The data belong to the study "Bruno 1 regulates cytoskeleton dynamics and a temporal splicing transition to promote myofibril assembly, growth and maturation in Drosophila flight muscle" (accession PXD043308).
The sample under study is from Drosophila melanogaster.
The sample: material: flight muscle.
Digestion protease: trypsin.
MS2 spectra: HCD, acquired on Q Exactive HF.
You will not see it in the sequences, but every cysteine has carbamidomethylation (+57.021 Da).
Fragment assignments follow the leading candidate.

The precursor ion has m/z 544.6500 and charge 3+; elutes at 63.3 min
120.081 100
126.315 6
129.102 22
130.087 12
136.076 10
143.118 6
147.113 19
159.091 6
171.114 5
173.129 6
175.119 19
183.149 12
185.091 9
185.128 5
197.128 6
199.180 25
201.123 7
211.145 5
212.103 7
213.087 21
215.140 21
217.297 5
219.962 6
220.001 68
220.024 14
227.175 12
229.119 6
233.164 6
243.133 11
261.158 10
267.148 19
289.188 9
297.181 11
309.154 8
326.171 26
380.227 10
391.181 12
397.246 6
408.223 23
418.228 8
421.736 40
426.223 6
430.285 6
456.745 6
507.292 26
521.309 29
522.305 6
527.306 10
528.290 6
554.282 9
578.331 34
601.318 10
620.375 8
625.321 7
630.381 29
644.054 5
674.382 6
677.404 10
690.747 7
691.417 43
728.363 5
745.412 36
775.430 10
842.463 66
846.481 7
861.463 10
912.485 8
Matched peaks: y1 +K at 147.113; y3 +AA at 289.188; y4 +E at 418.228; y6 +LV at 630.381; y7 +D at 745.412; y8 +P at 842.463; y8(2+) at 421.736; b2 +LP at 211.145; b5 +PNV at 521.309; b6 +V at 620.375; b7 +A at 691.417; y1-H2O at 129.102; y1-NH3 at 130.087; y2-NH3 at 201.123; b7-NH3 at 674.382; a2 at 183.149; int(PPN) at 309.154; int(PDL) at 326.171; int(PPNV) at 408.223; int(PPNVV) at 507.292; int(PDLVE) at 554.282; int(PPNVVA) at 578.331; int(PDLVEA) at 625.321
Top candidate: LPPNVVAVPDLVEAAK 0.99
Mods: none
Molecular formula: C75H126N18O22
Calculated mass: 1630.9294 Da
Matched intensity: 46%
Backbone bonds with an ion: 10 of 15
From protein: Glycerol-3-phosphate dehydrogenase [NAD(+)], cytoplasmic (Gpdh1, P13706)
Position in protein: 70-85
Precursor neutral mass: 1630.928 Da
Residues the ladder does not order: L1-P2, P3-V5, L11-V12